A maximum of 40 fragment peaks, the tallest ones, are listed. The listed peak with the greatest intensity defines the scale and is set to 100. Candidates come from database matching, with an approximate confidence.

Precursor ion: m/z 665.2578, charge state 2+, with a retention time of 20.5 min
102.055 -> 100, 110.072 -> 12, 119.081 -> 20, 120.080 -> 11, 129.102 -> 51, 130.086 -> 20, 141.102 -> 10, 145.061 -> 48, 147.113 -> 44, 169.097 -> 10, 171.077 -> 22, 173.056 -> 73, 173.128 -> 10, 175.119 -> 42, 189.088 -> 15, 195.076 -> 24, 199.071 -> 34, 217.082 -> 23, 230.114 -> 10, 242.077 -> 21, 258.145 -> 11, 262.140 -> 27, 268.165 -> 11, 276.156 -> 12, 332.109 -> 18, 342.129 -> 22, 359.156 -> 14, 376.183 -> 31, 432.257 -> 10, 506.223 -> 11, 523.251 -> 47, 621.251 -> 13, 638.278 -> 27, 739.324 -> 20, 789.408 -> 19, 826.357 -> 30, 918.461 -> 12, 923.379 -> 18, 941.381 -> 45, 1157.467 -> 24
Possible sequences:
1. (carb)-ESEDSTDFNDK - almost certain
Molecular formula: C52H76N14O27
Calculated mass: 1328.5004 Da
Error: +0.5 ppm
Backbone bonds with an ion: 9 of 10
From protein: Small ribosomal subunit protein uS2m (MRPS2, Q9Y399)
Precursor neutral mass: 1328.501 Da
Fragment matches: imm E 102.055; b(1) 173.056; y(1)-H2O 129.102; a(1) 145.061; y(4) 523.251; y(8) 941.381; y(1) 147.113; internal SE-H2O 199.071; y(3) 376.183; y(7) 826.357; y(2) 262.140; y(5) 638.278; y(10) 1157.467; internal SE 217.082; internal ST-H2O 171.077; b(2)-H2O 242.077; y(6) 739.324; y(1)-NH3 130.086; internal SED 332.109; y(8)-H2O 923.379; internal ST 189.088; y(3)-NH3 359.156; y(5)-NH3 621.251; y(4)-NH3 506.223; imm F 120.080

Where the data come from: Species: Homo sapiens. Sample conditions: clinical group: histologically normal; time: adult; material: adrenal gland; extract: basic reversed-phase peptide fractionation; method: basic reversed-phase fractionation, LTQ Orbitrap Velos; fraction: 17. Peptides were generated by digestion with trypsin. Which fragmentation method? HCD.